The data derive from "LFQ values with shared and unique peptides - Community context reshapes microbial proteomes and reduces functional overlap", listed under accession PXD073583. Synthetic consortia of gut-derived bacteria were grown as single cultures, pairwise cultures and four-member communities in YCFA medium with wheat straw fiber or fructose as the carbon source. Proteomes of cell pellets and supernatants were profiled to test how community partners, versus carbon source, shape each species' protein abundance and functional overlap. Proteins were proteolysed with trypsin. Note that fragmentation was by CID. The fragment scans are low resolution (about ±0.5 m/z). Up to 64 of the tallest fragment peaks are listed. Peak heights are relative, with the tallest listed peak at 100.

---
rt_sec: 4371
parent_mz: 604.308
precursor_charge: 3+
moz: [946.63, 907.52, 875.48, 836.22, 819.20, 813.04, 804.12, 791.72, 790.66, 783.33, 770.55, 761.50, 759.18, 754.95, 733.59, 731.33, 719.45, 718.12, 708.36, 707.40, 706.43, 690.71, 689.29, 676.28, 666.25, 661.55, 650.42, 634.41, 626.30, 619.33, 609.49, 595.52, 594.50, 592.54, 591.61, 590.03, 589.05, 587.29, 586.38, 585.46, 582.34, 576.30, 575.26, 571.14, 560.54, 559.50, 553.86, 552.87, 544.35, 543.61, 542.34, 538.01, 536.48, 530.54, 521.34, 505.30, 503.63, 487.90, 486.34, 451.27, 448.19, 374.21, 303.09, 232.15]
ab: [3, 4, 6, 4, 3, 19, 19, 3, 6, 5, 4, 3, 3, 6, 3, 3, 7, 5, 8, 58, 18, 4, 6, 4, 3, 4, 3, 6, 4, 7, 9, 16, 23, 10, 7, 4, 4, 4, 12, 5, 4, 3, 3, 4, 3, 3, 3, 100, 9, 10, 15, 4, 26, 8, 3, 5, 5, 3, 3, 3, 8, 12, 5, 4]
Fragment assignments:
* 232.15 = y2
* 303.09 = y3
* 374.21 = y4
* 505.30 = y5
* 552.87 = y11++
* 576.30 = b5-H2O
* 594.50 = b5
* 609.49 = y12++
* 619.33 = y6
* 706.43 = y7
* 707.40 = b6
* 708.36 = b6 isotope
* 813.04 = y15++
Sequences that fit:
1) VSPFYIPTSISNMAAGR (prob. 0.99)
Molecular formula: C81H127N21O24S; Monoisotopic mass: 1809.9084 Da; Explained intensity: 47%; Backbone bonds with an ion: 9 of 16; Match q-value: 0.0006; Protein: 3-oxoacyl-[acyl-carrier-protein] synthase 2 (SAMN02745229_03178, A0A1M6BL05); Taxon: Butyrivibrio fibrisolvens; Observed mass: 1809.902 Da